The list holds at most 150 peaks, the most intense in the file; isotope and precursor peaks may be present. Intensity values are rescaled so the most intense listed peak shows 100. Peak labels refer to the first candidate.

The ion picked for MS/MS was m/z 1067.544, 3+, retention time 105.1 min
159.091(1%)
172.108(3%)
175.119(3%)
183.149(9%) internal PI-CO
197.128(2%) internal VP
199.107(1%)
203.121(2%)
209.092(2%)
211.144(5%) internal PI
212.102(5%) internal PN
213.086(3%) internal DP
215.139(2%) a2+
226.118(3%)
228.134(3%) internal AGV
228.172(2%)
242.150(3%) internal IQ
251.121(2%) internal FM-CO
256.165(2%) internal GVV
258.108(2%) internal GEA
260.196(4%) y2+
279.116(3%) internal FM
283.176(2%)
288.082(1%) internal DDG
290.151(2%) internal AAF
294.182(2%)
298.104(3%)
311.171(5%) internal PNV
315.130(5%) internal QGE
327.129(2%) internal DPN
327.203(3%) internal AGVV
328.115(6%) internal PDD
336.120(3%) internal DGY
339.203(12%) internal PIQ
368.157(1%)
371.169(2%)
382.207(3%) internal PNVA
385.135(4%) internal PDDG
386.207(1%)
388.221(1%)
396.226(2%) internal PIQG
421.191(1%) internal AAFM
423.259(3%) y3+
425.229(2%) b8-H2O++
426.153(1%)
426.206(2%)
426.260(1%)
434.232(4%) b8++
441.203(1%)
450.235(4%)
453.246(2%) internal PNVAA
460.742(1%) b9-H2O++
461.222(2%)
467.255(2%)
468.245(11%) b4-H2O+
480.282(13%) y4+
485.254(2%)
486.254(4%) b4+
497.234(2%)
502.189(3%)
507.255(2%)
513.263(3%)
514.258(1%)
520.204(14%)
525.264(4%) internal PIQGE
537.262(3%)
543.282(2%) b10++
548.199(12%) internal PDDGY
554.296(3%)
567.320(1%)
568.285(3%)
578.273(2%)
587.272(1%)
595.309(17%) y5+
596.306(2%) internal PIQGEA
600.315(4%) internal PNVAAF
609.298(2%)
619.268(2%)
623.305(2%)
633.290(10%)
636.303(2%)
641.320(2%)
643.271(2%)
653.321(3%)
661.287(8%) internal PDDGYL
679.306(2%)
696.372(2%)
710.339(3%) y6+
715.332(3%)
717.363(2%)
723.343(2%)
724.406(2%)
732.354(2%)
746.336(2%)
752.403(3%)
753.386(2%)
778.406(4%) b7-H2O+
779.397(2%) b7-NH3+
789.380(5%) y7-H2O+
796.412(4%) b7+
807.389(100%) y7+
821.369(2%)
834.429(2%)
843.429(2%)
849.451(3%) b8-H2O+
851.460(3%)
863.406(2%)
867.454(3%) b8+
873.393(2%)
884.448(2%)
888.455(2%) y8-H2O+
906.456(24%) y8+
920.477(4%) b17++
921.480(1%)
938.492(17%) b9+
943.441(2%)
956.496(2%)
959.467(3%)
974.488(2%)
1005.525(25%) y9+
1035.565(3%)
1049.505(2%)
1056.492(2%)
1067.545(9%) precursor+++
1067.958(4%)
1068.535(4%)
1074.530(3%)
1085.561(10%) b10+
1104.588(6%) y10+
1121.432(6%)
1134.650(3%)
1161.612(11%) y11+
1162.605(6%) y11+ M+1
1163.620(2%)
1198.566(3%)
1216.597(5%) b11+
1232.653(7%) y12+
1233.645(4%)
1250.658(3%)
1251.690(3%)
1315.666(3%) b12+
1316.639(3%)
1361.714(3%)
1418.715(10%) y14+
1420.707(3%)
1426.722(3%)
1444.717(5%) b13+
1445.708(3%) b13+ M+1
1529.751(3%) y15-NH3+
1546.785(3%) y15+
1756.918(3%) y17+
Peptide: ELKDPNVAAFMVEPIQGEAGVVVPDDGYLK (very high)
Modified residues: none
Matched intensity: 69%
Cleavages seen: 22 of 29
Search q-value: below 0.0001
Neutral mass: 3199.610 Da

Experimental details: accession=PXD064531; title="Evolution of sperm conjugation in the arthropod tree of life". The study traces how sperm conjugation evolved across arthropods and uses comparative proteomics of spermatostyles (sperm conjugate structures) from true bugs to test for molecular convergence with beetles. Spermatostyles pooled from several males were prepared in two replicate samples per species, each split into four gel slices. The sample: organism: Cuerna striata; material: spermatostyles (pooled from several males); extract: SDS-PAGE gel slice, in-gel tryptic digest; fraction: gel slice 4. The peptides result from digestion with trypsin. Mass spectrometer: Orbitrap Fusion Lumos.